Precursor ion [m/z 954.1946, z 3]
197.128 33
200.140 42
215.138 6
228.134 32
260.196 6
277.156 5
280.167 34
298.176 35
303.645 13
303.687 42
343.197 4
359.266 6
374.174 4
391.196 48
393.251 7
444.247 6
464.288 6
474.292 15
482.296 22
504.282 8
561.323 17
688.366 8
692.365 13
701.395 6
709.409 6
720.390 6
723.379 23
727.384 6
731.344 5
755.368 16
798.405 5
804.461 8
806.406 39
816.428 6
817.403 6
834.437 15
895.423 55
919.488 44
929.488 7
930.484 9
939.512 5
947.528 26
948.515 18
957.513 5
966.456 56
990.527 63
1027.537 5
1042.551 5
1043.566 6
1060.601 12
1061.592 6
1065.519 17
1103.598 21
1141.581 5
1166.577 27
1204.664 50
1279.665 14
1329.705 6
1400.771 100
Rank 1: NLYLTTQLIETGIPVTIALNMSDVLK
Estimated confidence: 99%
Molecular formula: C129H218N30O40S | Theoretical neutral mass: 2859.5667 Da | Precursor error: -1.7 ppm | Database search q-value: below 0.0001 | Precursor neutral mass: 2859.562 Da
Ions assigned: internal PV 197.128, a2 200.140, internal LT 215.138, b2 228.134, y2 260.196, internal LY 277.156, internal PVT-H2O 280.167, internal PVT 298.176, internal TQL 343.197, y3 359.266, b3-NH3 374.174, b3 391.196, internal LTTQ 444.247, y4 474.292, internal PVTIA 482.296, b4 504.282, y5 561.323, b6-H2O 688.366, y6 692.365, y7 806.406, b7-H2O 816.428, b7-NH3 817.403, b7 834.437, y8 919.488, b8-NH3 930.484, b8 947.528, p-NH3³⁺ 948.515, y9 990.527, b9-NH3 1043.566, b9 1060.601, y11 1204.664, b12-H2O 1329.705, y13 1400.771

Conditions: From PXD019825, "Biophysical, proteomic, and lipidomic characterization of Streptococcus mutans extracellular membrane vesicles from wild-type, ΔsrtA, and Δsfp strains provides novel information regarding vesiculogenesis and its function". The sample comes from Streptococcus mutans serotype C. Sample details: material: cytoplasmic membrane; medium: Terleckyj defined medium; genotype: wild type. Protein cleavage by trypsin. Mass spectrometer used: Q Exactive HF.